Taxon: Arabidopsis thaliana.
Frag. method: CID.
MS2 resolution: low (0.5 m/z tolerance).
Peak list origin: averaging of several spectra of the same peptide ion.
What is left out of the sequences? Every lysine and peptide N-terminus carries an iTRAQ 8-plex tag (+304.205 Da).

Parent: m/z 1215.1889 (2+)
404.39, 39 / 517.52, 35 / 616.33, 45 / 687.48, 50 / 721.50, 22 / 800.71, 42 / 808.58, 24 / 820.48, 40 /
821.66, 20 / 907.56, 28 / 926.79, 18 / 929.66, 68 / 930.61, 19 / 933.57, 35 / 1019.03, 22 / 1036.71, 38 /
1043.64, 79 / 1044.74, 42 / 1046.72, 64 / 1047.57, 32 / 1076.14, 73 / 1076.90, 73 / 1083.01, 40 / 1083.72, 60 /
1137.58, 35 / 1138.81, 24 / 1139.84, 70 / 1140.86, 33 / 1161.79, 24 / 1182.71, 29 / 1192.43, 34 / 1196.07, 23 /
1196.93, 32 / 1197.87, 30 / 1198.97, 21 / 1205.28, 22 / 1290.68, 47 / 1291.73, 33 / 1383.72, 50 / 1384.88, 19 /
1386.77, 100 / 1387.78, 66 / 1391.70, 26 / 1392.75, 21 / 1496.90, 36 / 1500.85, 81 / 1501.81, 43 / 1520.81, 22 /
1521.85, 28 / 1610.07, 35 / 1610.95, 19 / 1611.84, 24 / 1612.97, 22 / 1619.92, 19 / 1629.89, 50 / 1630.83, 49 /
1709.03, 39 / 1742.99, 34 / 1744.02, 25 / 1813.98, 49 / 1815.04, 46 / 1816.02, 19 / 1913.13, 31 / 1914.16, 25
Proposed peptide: VIVAIENPQDIIVQSARPY [0.99]
PTMs: only the fixed ones
Chemical formula: C103[13C]7H181N28[15N]O32
Monoisotopic mass: 2428.3633 Da
Bond coverage: 13 of 18
Order not shown by the fragments: P8-Q9, Q14-R17, P18-Y19
Marked peaks: 404.39 -> b1; 517.52 -> b2; 616.33 -> b3; 687.48 -> b4; 721.50 -> y6; 800.71 -> b5; 820.48 -> y7; 821.66 -> y7 13C; 907.56 -> y16^2; 929.66 -> b6; 930.61 -> b6 13C; 933.57 -> y8; 1043.64 -> b7; 1044.74 -> b7 13C; 1046.72 -> y9; 1047.57 -> y9 13C; 1076.14 -> b17^2; 1161.79 -> y10; 1383.72 -> b10; 1384.88 -> b10 13C; 1386.77 -> y12; 1387.78 -> y12 13C; 1496.90 -> b11; 1500.85 -> y13; 1501.81 -> y13 13C; 1610.07 -> b12; 1610.95 -> b12 13C; 1611.84 -> y14-H2O; 1612.97 -> y14-H2O 13C; 1629.89 -> y14; 1630.83 -> y14 13C; 1709.03 -> b13; 1742.99 -> y15; 1744.02 -> y15 13C; 1813.98 -> y16; 1815.04 -> y16 13C; 1913.13 -> y17; 1914.16 -> y17 13C